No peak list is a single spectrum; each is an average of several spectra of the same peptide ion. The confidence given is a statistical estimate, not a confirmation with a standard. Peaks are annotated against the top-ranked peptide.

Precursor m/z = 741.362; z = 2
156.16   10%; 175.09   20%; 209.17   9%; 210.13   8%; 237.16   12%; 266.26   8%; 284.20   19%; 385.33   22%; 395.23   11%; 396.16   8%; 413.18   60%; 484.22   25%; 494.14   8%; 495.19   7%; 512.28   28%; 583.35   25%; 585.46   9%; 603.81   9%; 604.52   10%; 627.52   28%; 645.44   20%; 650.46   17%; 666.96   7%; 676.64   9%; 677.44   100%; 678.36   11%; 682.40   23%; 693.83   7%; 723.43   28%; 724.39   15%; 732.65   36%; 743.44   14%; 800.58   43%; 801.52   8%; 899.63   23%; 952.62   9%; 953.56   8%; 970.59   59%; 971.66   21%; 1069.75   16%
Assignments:
mz,ion
284.20,y2
385.33,y3
585.46,y5
743.44,y7
800.58,y8
899.63,y9
970.59,y10
1069.75,y11
413.18,b3
512.28,b4
583.35,b5
682.40,b6
266.26,y2-H2O
952.62,y10-H2O
395.23,b3-H2O
494.14,b4-H2O
484.22,a4 or y4
732.65,precursor-H2O^2+
801.52,y8 iso1
971.66,y10 iso1
Putative peptide: C(+57.02)DHVAVGTGTVTHK (99%)
PTMs: carbamidomethylation on C1
Elemental formula: C61H100N20O21S
Backbone bonds with an ion: 8 of 13
Order not fixed by the main ion series: C1-H3, T8-G9, T10-V11, H13-K14

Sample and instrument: The biological material was derived from Zea mays. Note that fragmentation was by HCD. Fragments were measured at unit resolution, so match them within 0.5 m/z.